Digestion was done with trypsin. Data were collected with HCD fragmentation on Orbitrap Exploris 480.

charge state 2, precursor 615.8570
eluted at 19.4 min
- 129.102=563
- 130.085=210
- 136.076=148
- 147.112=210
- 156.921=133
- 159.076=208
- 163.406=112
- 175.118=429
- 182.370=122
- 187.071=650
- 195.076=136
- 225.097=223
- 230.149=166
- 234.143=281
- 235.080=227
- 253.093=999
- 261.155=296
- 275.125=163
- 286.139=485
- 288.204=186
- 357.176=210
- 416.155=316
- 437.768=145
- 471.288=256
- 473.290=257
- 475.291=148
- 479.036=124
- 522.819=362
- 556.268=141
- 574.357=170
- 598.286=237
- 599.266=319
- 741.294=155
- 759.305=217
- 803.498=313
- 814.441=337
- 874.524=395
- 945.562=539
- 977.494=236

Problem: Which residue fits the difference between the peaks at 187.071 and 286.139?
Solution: Gap 99.068: valine (V), residue mass 99.068.

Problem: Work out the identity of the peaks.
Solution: {"147.112": "y1", "234.143": "y2", "475.291": "y5", "574.357": "y6", "803.498": "y8", "874.524": "y9", "437.768": "y9++", "945.562": "y10", "473.290": "y10++", "522.819": "y11++", "187.071": "b2", "286.139": "b3", "357.176": "b4", "129.102": "y1-H2O", "130.085": "y1-NH3", "159.076": "a2", "230.149": "int TK"}

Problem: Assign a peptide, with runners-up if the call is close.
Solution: GEVAATKVGALSK
Confidence in the match: 99%

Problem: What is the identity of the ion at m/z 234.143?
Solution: That's y2 at m/z 234.143, in other words the last 2 residues (SK), charge 1+.

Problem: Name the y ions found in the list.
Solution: y1, y2, y5, y6, y8, y9, y10 and y11.

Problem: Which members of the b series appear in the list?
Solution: b2, b3 and b4.